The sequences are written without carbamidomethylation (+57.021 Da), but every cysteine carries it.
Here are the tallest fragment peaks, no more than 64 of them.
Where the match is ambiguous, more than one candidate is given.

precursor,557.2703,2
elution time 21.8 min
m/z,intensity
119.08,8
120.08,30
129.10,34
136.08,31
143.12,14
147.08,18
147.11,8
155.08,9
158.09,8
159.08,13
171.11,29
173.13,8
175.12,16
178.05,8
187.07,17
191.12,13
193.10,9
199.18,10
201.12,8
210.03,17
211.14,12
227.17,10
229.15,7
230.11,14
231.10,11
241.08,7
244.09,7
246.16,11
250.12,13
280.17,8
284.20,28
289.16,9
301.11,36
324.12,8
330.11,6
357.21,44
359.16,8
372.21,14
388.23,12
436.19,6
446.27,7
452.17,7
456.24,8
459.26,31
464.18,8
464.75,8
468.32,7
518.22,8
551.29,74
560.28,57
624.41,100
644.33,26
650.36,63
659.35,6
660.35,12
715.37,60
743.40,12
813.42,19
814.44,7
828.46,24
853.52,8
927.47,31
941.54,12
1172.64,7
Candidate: GENYVYVNR
Match probability: 99%
PTMs: none
Molecular formula: C49H72N14O16
Explained intensity: 28%
Cleavages seen: 7 of 8
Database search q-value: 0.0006
Precursor neutral mass: 1112.526 Da
Order taken from the database: G1-E2
Ion assignments:
y1	175.12
y2	289.16
y3	388.23
y4	551.29
y5	650.36
y6	813.42
y7	927.47
b2	187.07
b3	301.11
b4	464.18
y1-NH3	158.09
a2	159.08
imm Y	136.08

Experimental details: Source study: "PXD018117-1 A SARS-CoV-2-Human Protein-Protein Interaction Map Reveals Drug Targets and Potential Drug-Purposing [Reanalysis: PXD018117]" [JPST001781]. Digestion protease: trypsin. The peptides were measured on Q Exactive Plus.